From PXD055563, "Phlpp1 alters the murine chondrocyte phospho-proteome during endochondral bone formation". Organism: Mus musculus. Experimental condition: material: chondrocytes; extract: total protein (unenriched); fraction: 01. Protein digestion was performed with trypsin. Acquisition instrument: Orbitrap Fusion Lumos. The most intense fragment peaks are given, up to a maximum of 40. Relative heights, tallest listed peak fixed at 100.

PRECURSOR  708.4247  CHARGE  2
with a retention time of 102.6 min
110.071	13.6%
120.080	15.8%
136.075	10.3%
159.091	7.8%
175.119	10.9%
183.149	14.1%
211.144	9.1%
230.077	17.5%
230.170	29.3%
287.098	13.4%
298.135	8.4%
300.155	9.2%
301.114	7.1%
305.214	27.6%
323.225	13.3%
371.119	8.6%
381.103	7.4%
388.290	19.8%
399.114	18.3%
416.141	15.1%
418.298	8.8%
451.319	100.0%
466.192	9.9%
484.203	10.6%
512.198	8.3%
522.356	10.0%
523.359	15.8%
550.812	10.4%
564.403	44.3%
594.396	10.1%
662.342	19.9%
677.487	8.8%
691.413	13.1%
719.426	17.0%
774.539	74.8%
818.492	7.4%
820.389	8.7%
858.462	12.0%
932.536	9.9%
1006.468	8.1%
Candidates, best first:
1) DNGELLPILK(tmtpro) (prob. 99%)
Elemental formula: C58[13C]7H111N13[15N]2O19
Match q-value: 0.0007
Taxon: Mus musculus
Observed mass: 1414.835 Da
Residues whose order the peaks leave open: D1-N2
Explained peaks: 451.319 = y1, 774.539 = y4, 564.403 = y2, 305.214 = cleaved tag, 399.114 = b4-NH3, 230.077 = b2, 416.141 = b4, 183.149 = LP-CO internal, 287.098 = b3, 300.155 = GEL internal, 211.144 = LP internal, 677.487 = y3, 512.198 = b5-NH3, 301.114 = NGE internal